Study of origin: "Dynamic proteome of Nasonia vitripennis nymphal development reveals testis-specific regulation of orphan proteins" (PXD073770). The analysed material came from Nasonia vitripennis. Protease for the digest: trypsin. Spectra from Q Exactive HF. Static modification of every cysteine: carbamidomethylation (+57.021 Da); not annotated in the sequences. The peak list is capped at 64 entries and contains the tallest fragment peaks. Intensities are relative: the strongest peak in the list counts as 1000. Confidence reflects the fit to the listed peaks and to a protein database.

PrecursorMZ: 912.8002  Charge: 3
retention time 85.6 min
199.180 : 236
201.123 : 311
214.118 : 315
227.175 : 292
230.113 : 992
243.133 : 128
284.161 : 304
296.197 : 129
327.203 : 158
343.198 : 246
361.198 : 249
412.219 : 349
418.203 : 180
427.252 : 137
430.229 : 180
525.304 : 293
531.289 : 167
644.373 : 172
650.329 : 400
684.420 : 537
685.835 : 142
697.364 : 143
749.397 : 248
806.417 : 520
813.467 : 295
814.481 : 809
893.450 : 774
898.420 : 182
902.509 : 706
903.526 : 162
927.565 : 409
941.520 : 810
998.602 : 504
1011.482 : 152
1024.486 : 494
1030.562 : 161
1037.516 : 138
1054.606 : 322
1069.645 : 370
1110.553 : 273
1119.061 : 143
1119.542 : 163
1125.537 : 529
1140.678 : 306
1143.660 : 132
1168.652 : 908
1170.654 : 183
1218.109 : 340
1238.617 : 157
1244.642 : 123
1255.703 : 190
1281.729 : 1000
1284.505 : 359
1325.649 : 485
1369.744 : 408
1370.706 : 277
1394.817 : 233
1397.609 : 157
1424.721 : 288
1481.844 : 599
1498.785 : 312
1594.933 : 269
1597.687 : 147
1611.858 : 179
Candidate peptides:
  LSTPTYGDLNHLVSLTMSGVTTCLR, 90%
Molecular formula: C117H194N32O39S2 | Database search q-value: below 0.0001 | From protein: Tubulin beta chain (A0A7M7QCZ5) | Neutral mass: 2735.379 Da | Stretches of unproven order: L1-S2, P4-T5, G7-L12, T21-R25
Peak identities:
199.180 : 236 ?
201.123 : 311 b2
214.118 : 315 ?
227.175 : 292 ?
230.113 : 992 ?
243.133 : 128 ?
284.161 : 304 b3-H2O
296.197 : 129 ?
327.203 : 158 ?
343.198 : 246 ?
361.198 : 249 ?
412.219 : 349 ?
418.203 : 180 ?
427.252 : 137 ?
430.229 : 180 ?
525.304 : 293 ?
531.289 : 167 ?
644.373 : 172 ?
650.329 : 400 y5
684.420 : 537 ?
685.835 : 142 ?
697.364 : 143 b13-H2O 2+
749.397 : 248 y6
806.417 : 520 y7
813.467 : 295 ?
814.481 : 809 ?
893.450 : 774 y8
898.420 : 182 ?
902.509 : 706 ?
903.526 : 162 ?
927.565 : 409 ?
941.520 : 810 ?
998.602 : 504 ?
1011.482 : 152 ?
1024.486 : 494 y9
1030.562 : 161 ?
1037.516 : 138 y19 2+
1054.606 : 322 ?
1069.645 : 370 ?
1110.553 : 273 y20-NH3 2+
1119.061 : 143 y20 2+
1119.542 : 163 ?
1125.537 : 529 y10
1140.678 : 306 ?
1143.660 : 132 ?
1168.652 : 908 ?
1170.654 : 183 ?
1218.109 : 340 y22 2+
1238.617 : 157 y11
1244.642 : 123 ?
1255.703 : 190 ?
1281.729 : 1000 ?
1284.505 : 359 ?
1325.649 : 485 y12
1369.744 : 408 ?
1370.706 : 277 ?
1394.817 : 233 ?
1397.609 : 157 ?
1424.721 : 288 y13
1481.844 : 599 ?
1498.785 : 312 ?
1594.933 : 269 ?
1597.687 : 147 ?
1611.858 : 179 b15